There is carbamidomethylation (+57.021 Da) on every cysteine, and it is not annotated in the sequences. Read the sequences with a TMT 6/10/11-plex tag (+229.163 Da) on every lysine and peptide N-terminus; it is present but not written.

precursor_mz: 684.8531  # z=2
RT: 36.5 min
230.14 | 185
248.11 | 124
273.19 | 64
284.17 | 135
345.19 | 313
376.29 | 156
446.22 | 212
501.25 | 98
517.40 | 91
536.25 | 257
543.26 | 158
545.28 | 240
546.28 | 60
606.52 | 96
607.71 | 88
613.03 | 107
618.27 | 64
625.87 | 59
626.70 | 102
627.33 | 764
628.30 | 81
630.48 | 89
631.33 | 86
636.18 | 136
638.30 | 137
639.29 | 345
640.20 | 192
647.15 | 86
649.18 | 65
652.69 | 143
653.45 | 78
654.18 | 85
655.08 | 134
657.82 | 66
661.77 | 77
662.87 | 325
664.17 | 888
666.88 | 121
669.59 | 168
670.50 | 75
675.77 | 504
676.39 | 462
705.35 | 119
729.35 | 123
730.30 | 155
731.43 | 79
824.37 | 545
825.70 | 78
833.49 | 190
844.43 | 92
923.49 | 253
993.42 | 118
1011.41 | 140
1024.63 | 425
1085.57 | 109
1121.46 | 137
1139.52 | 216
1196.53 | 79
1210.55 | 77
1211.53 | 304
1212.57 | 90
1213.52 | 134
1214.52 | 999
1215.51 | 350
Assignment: DTVCQCK, very high
Mass error: -1.9 ppm
Matched intensity: 35%
Bonds covered: 6 of 6
Source protein: Tumor necrosis factor receptor superfamily member 10C (TNFRSF10C, O14798)
Taxon: Homo sapiens
Measured neutral mass: 1367.692 Da
Stretches of unproven order: none
Matched peaks:
y1: 376.29
y2: 536.25
y3: 664.17
y4: 824.37
y5: 923.49
y6: 1024.63
b1: 345.19
b2: 446.22
b3: 545.28
b4: 705.35
b5: 833.49
b6: 993.42
a3: 517.40
precursor-H2O++: 675.77
b3 iso1: 546.28

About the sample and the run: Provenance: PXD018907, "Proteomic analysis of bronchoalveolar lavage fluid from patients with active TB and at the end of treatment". Sample from Homo sapiens. Sample details: material: bronchoalveolar lavage fluid supernatant; mixed groups: active TB pretreatment and end of treatment in one TMT set; extract: albumin and IgG depleted, C18 StageTip fractionated peptides; fraction: fraction 3. For digestion, trypsin was used. Precursors were fragmented using CID; instrument: Orbitrap Fusion Lumos. Fragment masses are of low resolution, good to about 0.5 m/z.